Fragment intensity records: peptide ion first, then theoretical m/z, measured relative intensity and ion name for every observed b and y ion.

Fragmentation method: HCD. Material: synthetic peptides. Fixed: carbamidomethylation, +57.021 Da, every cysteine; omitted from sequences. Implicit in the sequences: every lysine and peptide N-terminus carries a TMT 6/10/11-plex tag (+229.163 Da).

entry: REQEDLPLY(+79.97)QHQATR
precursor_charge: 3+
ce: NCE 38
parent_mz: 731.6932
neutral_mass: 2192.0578
Mz: [175.119,193.639,258.161,276.167,306.664,322.190,347.204,386.271,386.711,444.225,475.262,492.208,500.767,515.314,548.750,549.293,597.277,605.835,612.321,711.332,727.350,740.380,772.415,887.442,983.409,1000.526,1096.494,1193.546,1306.630]
rel_int: [140,20,20,30,30,30,100,20,80,999,110,30,140,20,10,130,200,80,150,30,50,90,30,230,80,60,60,150,60]
annotation: ["y1","b1++","b2++","y2","y5++","b3++","y3","b1","b4++","b5++","y4","y7++","b6++","b2","y8++","b7++","y9++","b8++","y5","y11++","b9++","y6","b4","b5","y7","b6","y8","y9","y10"]

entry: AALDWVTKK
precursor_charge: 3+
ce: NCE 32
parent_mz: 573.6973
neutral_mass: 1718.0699
Mz: [301.207,367.270,372.244,376.276,417.794,467.328,485.328,560.368,600.355,617.882,672.408,674.424,709.942,733.534,786.435,834.581,885.503]
rel_int: [70,20,60,140,90,40,40,999,440,50,50,60,80,20,40,50,30]
annotation: ["b1","y2++","b2","y1","y3++","y4++","b3","y5++","b4","y6++","b8++","y7++","y8++","y2","b5","y3","b6"]

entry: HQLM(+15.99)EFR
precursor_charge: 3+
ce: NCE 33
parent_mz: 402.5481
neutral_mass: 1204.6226
Mz: [175.119,184.118,248.147,299.636,304.690,322.187,356.178,367.229,378.207,442.729,451.230,495.288,516.263,598.265,608.372,711.349]
rel_int: [170,210,619,10,120,529,10,999,70,20,300,490,20,210,50,60]
annotation: ["y1","b1++","b2++","y4++","b3++","y2","y5++","b1","b4++","b5++","y3","b2","b6++","y4","b3","y5"]

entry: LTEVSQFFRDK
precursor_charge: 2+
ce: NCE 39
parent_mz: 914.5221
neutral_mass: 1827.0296
Mz: [343.254,376.276,444.302,471.274,491.303,535.303,573.345,578.819,628.353,647.404,669.374,672.413,692.875,726.888,743.399,759.445,794.472,887.504,941.541,1034.572,1069.599,1156.631,1181.640,1255.700,1337.741,1384.742,1452.768,1485.790]
rel_int: [879,999,290,10,150,20,669,50,110,70,70,220,20,230,70,120,90,140,80,80,40,180,40,130,30,70,130,200]
annotation: ["b1","y1","b2","y5++","y2","y6++","b3","y7++","y8++","y3","b9++","b4","y9++","b10++","y10++","b5","y4","b6","y5","b7","y6","y7","b8","y8","b9","y9","b10","y10"]

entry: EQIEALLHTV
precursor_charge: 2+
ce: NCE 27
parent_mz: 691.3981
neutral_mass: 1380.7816
Mz: [110.071,219.134,356.193,359.213,469.277,487.271,582.335,600.355,632.859,653.398,729.398,800.435,913.519,1026.603,1163.662]
rel_int: [380,40,420,20,90,20,999,20,939,30,70,150,340,649,20]
annotation: ["H immonium","y2","y3","b1","y4","b2","b8++","b3","b9++","y6","b4","b5","b6","b7","b8"]

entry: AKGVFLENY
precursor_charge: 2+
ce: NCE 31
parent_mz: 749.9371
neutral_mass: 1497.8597
Mz: [182.081,296.124,301.207,407.781,425.167,481.315,537.857,602.379,658.465,659.400,685.319,715.487,814.555,961.624,1074.708,1198.667,1203.750,1317.793]
rel_int: [40,80,40,240,20,579,490,999,50,769,10,50,120,140,100,30,110,20]
annotation: ["y1","y2","b1","b4++","y3","b5++","b6++","b7++","b2","b8++","y5","b3","b4","b5","b6","y8","b7","b8"]

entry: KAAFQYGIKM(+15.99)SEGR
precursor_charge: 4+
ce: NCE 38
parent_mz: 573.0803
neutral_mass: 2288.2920
Mz: [175.119,232.140,294.218,329.736,361.183,365.255,438.789,448.215,502.818,533.300,561.811,565.690,584.350,587.428,612.861,643.342,658.465,669.403,686.727,705.734,707.372,729.502,876.571,1004.629,1224.714]
rel_int: [410,948,230,333,230,717,487,154,999,26,51,384,359,51,615,51,51,154,102,77,51,51,77,26,51]
annotation: ["y1","y2","b1++","b2++","y3","b3++","b4++","y4","b5++","y7++","y8++","b9+++","b6++","b1","b7++","y9++","b2","b8++","b12+++","b13+++","y10++","b3","b4","b5","b7"]

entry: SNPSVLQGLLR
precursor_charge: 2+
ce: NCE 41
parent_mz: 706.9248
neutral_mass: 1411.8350
Mz: [175.119,288.203,317.202,401.287,431.245,458.309,528.298,586.367,615.330,699.451,714.398,798.520,827.482,885.552,955.541,982.604,1012.562,1096.647,1125.646]
rel_int: [999,120,629,60,729,230,80,120,500,210,859,140,370,170,170,819,340,230,80]
annotation: ["y1","y2","b1","y3","b2","y4","b3","y5","b4","y6","b5","y7","b6","y8","b7","y9","b8","y10","b9"]

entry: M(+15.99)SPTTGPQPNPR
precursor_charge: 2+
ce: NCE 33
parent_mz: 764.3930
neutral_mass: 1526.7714
Mz: [175.119,272.172,377.206,386.215,464.238,483.267,532.778,576.294,611.326,662.338,708.379,763.386,765.400,820.407,866.448,967.496,1045.519,1064.548,1151.580,1256.614]
rel_int: [100,460,679,40,440,400,50,50,20,100,160,190,999,150,180,30,270,849,569,110]
annotation: ["y1","y2","b1","y3","b2","y4","y10++","y11++","y5","b4","y6","b5","y7","b6","y8","y9","b8","y10","y11","b10"]

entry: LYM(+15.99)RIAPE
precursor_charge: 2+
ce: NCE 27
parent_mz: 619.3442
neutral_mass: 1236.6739
Mz: [245.113,316.150,343.254,405.231,461.773,497.291,545.818,895.434,993.575]
rel_int: [999,210,260,220,150,869,170,260,150]
annotation: ["y2","y3","b1","b4++","b5++","b6++","b7++","y7","b6"]

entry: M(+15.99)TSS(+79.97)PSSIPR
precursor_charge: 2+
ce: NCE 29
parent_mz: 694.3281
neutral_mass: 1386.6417
Mz: [175.119,272.172,377.206,385.256,472.288,478.253,565.285,656.373,732.284,910.403,1011.451,1116.485]
rel_int: [40,320,50,110,70,20,10,999,20,10,10,10]
annotation: ["y1","y2","b1","y3","y4","b2","b3","y6","b4","y8","y9","b8"]